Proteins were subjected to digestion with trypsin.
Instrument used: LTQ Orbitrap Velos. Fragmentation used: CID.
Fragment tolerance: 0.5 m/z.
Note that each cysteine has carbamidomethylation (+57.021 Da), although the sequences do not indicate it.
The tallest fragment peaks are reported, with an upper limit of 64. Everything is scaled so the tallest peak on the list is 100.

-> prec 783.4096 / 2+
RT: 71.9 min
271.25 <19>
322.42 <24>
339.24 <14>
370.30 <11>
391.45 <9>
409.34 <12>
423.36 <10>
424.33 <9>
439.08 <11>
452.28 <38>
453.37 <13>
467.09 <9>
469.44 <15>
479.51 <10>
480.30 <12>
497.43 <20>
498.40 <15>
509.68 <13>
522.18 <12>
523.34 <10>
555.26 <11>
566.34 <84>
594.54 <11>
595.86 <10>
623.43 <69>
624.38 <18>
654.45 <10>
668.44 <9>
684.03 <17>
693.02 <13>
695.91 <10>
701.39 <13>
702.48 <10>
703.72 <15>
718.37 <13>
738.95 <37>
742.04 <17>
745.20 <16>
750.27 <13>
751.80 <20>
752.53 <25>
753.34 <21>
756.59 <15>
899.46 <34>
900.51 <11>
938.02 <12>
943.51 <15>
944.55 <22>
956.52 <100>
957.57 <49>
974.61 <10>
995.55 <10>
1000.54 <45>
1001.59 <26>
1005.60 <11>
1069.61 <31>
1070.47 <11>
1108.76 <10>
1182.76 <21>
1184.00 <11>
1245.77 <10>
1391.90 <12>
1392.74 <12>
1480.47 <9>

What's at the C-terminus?
That is arginine (R).

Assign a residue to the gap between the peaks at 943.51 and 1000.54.
Gap 57.03: glycine (G), residue mass 57.02.

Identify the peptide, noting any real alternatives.
AQALLLGM[Oxidation]EGPFFR [confident]

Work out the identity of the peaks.
271.25 (b3) | 322.42 (y2) | 452.28 (y3-NH3) | 453.37 (y3-NH3 iso1) | 469.44 (y3 or a5) | 480.30 (b5-NH3) | 497.43 (b5) | 566.34 (y4) | 623.43 (y5) | 624.38 (y5 iso1) | 684.03 (y12++) | 738.95 (y13-H2O++) | 752.53 (y6) | 899.46 (y7) | 900.51 (y7 iso1) | 943.51 (b9) | 956.52 (y8) | 957.57 (y8 iso1) | 1000.54 (b10) | 1001.59 (b10 iso1) | 1069.61 (y9) | 1070.47 (y9 iso1) | 1182.76 (y10) | 1391.90 (b13) | 1392.74 (b13 iso1)

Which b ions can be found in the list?
b3, b5, b9, b10 and b13.

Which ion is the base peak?
m/z: 956.52 | Ion: y8 | Description: the last 8 residues (GMEGPFFR), charge 1+

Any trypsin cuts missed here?
No missed sites.

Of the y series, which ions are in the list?
y2, y4, y5, y6, y7, y8, y9, y10 and y12.